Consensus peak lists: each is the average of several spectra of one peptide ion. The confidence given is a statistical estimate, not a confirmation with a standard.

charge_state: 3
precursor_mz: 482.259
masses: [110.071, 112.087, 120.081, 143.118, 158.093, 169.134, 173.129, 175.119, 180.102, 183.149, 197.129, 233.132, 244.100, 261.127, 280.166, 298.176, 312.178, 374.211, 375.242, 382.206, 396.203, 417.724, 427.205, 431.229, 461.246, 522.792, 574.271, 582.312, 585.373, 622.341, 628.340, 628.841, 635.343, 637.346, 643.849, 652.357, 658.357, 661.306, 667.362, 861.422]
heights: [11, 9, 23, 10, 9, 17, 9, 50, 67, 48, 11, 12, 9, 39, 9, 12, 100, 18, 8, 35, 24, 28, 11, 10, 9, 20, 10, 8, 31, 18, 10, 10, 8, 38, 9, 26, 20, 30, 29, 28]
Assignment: L(+15.99)MLPISLSFDHR
Match confidence: secure
Share of listed intensity explained: 42%
Protein match: Dihydrolipoyllysine-residue acetyltransferase component of pyruvate dehydrogenase complex (aceF, P06959)
Protein positions: 593-604
Organism: Escherichia coli
Order not fixed by the main ion series: L1-M2, P4-I5, S6-L7
Identified fragments:
| m/z | ion |
|---|---|
| 110.071 | imm(H) |
| 112.087 | imm(R-17) |
| 120.081 | imm(F) |
| 158.093 | y1-17 |
| 175.119 | y1 |
| 233.132 | a2 |
| 261.127 | b2 |
| 280.166 | int PIS-18 |
| 298.176 | int PIS |
| 312.178 | y2 |
| 374.211 | b3 |
| 427.205 | y3 |
| 574.271 | y4 |
| 661.306 | y5 |
| 861.422 | y7 |

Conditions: The sample was taken from Escherichia coli. The technique used to fragment the peptides was HCD.